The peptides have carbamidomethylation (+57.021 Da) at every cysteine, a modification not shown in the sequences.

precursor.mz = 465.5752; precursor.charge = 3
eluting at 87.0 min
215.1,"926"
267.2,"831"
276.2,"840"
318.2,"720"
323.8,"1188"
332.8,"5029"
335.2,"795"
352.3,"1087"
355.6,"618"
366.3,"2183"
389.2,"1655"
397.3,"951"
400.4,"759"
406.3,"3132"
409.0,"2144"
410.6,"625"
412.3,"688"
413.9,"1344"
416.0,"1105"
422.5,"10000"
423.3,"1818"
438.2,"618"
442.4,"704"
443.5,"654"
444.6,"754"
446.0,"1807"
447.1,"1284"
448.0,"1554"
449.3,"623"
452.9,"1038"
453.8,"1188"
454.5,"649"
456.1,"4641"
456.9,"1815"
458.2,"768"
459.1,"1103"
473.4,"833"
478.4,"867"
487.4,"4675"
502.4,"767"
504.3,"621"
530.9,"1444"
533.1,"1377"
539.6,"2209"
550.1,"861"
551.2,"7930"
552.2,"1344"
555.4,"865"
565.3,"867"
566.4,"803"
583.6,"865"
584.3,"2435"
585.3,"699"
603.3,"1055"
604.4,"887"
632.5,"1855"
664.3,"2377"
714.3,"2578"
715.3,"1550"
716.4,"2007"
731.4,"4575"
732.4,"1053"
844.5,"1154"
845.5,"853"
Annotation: 335.2: y2; 551.2: y4; 276.2: y4^2; 664.3: y5; 332.8: y5^2; 406.3: y6^2; 584.3: b6; 731.4: b7; 366.3: b7^2; 844.5: b8; 422.5: b8^2; 487.4: b9^2; 530.9: b10^2; 318.2: y2-NH3; 413.9: b8-H2O^2; 552.2: y4 13C; 585.3: b6 13C; 732.4: b7 13C
Proposed sequence: KLGDGLFLESCR
Assignment confidence: 99%
PTMs: only the fixed ones; Elemental formula: C60H99N17O19S; Monoisotopic mass: 1393.7024 Da; Precursor mass error: +1.0 ppm; Share of listed intensity explained: 48%; Bonds covered: 5 of 11; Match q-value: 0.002; Specificity: one end was not made by the enzyme; Stretches of unproven order: K1-L6, C11-R12

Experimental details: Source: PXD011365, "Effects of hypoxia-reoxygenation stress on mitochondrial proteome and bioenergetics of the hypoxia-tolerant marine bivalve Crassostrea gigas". The sample derives from Magallana gigas. Recorded for this sample: material: gill mitochondria; extract: phosphoprotein-enriched mitochondrial proteins. Enzyme: trypsin. Precursors were fragmented using CID. Expect fragment mass errors of up to 0.5 m/z.